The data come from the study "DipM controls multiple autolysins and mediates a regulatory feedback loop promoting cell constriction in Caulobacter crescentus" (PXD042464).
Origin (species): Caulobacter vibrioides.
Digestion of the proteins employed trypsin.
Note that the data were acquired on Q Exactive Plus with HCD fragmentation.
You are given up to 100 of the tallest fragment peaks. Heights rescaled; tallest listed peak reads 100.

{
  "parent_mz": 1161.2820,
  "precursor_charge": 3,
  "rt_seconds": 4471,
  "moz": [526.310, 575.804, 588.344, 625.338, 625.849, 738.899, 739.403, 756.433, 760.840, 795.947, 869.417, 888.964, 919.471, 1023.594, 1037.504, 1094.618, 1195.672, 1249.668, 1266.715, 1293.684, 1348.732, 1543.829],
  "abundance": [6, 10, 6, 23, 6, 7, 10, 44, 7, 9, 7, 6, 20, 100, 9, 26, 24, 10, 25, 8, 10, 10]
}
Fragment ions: y_6 = 588.34, y_8 +PA = 756.43, y_11 +PGL = 1023.59, y_12 +A = 1094.62, y_13 +T = 1195.67, y_14 +A = 1266.72, y_17 +GGY = 1543.83, b_5 = 526.31, b_8 +PDM = 869.42, b_10 +PA = 1037.50, b_11^2+ +L = 575.80, b_12 +V = 1249.67, b_12^2+ = 625.34, b_13 +V = 1348.73, b_14^2+ +Q = 738.90, y_8-NH3 = 739.40
Proposed peptide: RLGQAPDMPALVVQLADYGGYATAPGLPAGTAALR
Assignment confidence: 90%
Elemental formula: C155H249N43O46S; From protein: Sialic acid-specific 9-O-acetylesterase (CCNA_03151, A0A0H3CCH7)